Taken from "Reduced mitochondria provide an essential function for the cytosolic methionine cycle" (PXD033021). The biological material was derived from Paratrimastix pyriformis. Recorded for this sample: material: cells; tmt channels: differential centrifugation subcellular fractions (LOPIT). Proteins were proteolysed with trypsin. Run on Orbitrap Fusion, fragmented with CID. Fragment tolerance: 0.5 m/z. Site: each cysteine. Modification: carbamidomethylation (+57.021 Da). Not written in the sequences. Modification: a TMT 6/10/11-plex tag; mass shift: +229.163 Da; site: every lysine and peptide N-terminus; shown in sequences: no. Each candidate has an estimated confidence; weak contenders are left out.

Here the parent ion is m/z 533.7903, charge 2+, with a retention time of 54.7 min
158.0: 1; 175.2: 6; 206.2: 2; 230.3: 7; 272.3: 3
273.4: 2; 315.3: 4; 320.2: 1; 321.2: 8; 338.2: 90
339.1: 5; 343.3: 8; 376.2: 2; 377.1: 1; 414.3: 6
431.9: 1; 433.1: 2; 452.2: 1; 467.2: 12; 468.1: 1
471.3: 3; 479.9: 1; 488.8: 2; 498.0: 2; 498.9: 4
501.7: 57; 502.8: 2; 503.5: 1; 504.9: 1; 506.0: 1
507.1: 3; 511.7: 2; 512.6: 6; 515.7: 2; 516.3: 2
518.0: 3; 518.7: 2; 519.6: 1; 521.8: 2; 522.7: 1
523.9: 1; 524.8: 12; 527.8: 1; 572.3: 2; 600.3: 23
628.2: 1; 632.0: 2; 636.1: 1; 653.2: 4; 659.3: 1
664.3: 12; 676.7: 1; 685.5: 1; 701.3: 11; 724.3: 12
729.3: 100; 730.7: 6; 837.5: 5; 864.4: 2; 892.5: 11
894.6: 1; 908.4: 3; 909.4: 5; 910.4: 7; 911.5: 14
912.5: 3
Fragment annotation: 175.2 y1; 338.2 y2; 467.2 y3; 653.2 y5; 724.3 y6; 343.3 b1; 414.3 b2; 471.3 b3; 600.3 b4; 729.3 b5; 892.5 b6; 321.2 y2-17; 315.3 a1; 701.3 a5; 524.8 p-18^2; 468.1 y3+i
Best hit: LAGEEYR
Probability correct: 99%
Chemical formula: C44[13C]4H76N11[15N]O15 | Calculated monoisotopic mass: 1065.5658 Da | Precursor error: +0.3 ppm | Bonds covered: 6 of 6 | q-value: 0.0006 | Organism: Paratrimastix pyriformis | Measured neutral mass: 1065.566 Da